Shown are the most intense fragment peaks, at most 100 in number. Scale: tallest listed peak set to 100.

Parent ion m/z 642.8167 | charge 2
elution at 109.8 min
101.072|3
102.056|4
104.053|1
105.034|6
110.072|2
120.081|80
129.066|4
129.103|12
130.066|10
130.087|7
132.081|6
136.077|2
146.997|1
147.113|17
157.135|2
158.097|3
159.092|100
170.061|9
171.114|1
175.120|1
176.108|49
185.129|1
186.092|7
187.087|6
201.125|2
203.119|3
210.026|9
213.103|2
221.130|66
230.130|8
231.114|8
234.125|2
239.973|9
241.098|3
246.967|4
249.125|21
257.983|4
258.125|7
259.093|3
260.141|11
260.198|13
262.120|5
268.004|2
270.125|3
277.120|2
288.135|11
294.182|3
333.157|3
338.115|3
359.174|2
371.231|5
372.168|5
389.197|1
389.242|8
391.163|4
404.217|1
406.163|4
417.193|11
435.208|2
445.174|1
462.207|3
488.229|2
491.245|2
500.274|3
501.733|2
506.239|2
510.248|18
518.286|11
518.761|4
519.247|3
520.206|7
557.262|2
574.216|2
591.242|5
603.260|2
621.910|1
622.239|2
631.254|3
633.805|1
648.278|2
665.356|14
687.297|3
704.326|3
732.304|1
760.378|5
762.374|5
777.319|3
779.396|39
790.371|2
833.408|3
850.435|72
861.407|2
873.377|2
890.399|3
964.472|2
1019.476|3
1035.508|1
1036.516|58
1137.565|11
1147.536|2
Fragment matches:
* 147.113 = y1 +K
* 260.198 = y2 +L
* 389.242 = y3 +E
* 518.286 = y4 +E
* 665.356 = y5 +F
* 779.396 = y6 +N
* 850.435 = y7 +A
* 1036.516 = y8 +W
* 518.761 = y8(2+)
* 1137.565 = y9 +T
* 249.125 = b2 +FT
* 435.208 = b3 +W
* 506.239 = b4 +A
* 129.103 = y1-18
* 130.087 = y1-17
* 371.231 = y3-18
* 500.274 = y4-18
* 762.374 = y6-17
* 833.408 = y7-17
* 510.248 = y8-17(2+)
* 231.114 = b2-18
* 417.193 = b3-18
* 488.229 = b4-18
* 603.260 = b5-17
* 221.130 = a2
* 230.130 = internal WA-28
* 234.125 = internal NF-28
* 258.125 = internal WA
* 259.093 = internal EE
* 260.141 = internal TW-28
* 262.120 = internal NF
* 270.125 = internal TW-18
* 277.120 = internal FE
* 288.135 = internal TW
* 333.157 = internal ANF
* 359.174 = internal TWA
* 372.168 = internal WAN
* 391.163 = internal NFE
* 406.163 = internal FEE
* 519.247 = internal FEEL
* 520.206 = internal NFEE
* 102.056 = imm. E
* 120.081 = imm. F
* 159.092 = imm. W
Top hit: FTWANFEELK (high, 99%)
Mods: none; Calculated mass: 1283.6186 Da; Precursor mass error: +0.2 ppm; Matched intensity: 75%; Bonds covered: 9 of 9; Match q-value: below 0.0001; Precursor neutral mass: 1283.619 Da; Order taken from the database: none

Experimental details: The peptides result from digestion with trypsin. The instrument used was Q Exactive.